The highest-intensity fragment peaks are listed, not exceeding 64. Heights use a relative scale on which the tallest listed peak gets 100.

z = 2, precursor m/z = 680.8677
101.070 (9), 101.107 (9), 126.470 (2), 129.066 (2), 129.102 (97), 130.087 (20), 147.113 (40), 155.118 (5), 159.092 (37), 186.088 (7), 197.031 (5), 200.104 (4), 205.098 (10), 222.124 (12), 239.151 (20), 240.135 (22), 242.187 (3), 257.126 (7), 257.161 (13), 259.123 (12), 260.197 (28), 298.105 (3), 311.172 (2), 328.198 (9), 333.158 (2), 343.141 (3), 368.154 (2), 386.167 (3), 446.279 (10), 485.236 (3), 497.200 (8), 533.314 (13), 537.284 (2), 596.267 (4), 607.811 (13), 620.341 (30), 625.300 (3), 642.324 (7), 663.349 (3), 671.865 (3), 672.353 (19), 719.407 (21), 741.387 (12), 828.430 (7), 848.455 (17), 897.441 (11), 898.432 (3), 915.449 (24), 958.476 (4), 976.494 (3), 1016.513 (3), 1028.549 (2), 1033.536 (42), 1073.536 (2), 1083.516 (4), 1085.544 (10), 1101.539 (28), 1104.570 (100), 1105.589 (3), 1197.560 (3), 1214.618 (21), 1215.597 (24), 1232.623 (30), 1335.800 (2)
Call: KQAGQEVSSWLK (confidence 99%)
Mods: none
Monoisotopic mass: 1359.7147 Da
Precursor mass error: +4.5 ppm
Explained intensity: 89%
Taxon: Sordaria macrospora
Precursor neutral mass: 1359.721 Da
Annotated peaks: y1 147.113 | y2 260.197 | y3 446.279 | y4 533.314 | y5 620.341 | y6 719.407 | y7 848.455 | y8 976.494 | y9 1033.536 | y10 1104.570 | y11 1232.623 | b2 257.161 | b3 328.198 | b6 642.324 | b7 741.387 | b8 828.430 | b9 915.449 | b10 1101.539 | b11 1214.618 | b11++ 607.811 | y1-H2O 129.102 | y1-NH3 130.087 | y2-H2O 242.187 | y9-NH3 1016.513 | y11-NH3 1215.597 | b2-H2O 239.151 | b2-NH3 240.135 | b3-NH3 311.172 | b6-NH3 625.300 | b9-H2O 897.441 | b9-NH3 898.432 | b10-H2O 1083.516 | a1 101.107 | a10 1073.536 | precursor-H2O++ 671.865 | precursor-NH3++ 672.353 | internal AG 129.066 | internal GQ 186.088 | internal QA 200.104 | internal QAG 257.126 | internal AGQE 386.167 | Imm-Q 101.070 | Imm-W 159.092

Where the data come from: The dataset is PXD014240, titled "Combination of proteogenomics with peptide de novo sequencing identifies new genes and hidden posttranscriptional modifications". organism=Sordaria macrospora. Recorded for this sample: strain: R19027 (wild type); genotype: wild type; genome: PRJNA391581; material: mycelium; time: 7 days; medium: BMM liquid medium; method: trypsin digestion, pH 8. Proteins were subjected to digestion with trypsin.